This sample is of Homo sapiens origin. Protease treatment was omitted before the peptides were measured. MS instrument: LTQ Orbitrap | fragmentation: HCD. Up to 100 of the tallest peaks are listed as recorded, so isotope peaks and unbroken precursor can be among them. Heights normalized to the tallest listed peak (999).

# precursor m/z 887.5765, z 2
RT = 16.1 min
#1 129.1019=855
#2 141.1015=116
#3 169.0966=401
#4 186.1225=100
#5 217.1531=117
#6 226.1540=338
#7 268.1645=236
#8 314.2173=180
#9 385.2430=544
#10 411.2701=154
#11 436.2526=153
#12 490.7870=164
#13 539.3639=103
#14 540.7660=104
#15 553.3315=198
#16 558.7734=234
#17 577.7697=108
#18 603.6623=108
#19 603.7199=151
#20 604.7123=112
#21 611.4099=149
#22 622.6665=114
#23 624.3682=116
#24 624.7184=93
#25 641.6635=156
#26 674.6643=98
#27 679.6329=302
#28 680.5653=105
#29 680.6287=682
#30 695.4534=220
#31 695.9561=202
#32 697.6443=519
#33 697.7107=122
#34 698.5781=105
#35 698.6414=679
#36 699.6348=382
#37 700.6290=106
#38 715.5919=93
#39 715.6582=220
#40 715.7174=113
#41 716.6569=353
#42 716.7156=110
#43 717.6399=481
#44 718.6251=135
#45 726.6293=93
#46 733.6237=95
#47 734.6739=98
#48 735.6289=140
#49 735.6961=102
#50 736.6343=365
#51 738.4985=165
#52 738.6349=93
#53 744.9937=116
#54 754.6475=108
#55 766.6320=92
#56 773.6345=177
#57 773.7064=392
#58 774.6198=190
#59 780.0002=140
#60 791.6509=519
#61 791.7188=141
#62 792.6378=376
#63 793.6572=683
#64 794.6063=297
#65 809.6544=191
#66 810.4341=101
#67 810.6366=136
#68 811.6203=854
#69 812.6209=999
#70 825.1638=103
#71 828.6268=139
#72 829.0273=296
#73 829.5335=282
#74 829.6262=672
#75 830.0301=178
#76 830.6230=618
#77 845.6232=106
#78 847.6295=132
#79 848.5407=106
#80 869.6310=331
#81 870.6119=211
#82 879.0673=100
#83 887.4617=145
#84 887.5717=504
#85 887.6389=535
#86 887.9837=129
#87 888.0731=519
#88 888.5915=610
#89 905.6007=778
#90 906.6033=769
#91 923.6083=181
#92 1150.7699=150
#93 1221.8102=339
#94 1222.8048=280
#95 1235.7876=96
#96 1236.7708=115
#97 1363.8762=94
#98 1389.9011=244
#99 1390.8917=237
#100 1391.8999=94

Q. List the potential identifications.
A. PKGKKAKGKKVAPAPAVV (prob. 99%)

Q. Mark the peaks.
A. 217.1531 is y2+, 226.1540 is b2+, 385.2430 is y4+, 411.2701 is b4+, 539.3639 is b5+, 553.3315 is y6+, 611.4099 is b12++, 624.3682 is y7+, 695.4534 is b14++, 695.9561 is b14++ isotope, 738.4985 is b7+, 829.0273 is b17++, 829.5335 is b17++ isotope, 830.0301 is b17++ 2nd isotope, 887.5717 is precursor++, 888.0731 is precursor++ isotope, 905.6007 is b9-H2O+, 906.6033 is b9-H2O+ isotope, 923.6083 is b9+, 1150.7699 is b11+, 1221.8102 is b12+, 1222.8048 is b12+ isotope, 1235.7876 is y13+, 1363.8762 is y14+, 1389.9011 is b14+

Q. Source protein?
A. Large ribosomal subunit protein eL8 (RPL7A, P62424), residues 2 to 19.

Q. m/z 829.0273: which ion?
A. For m/z 829.0273, the assignment is b17++: the first 17 residues (PKGKKAKGKKVAPAPAV), charge 2+.

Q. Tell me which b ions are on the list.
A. b2, b4, b5, b7, b9, b11, b12, b14 and b17.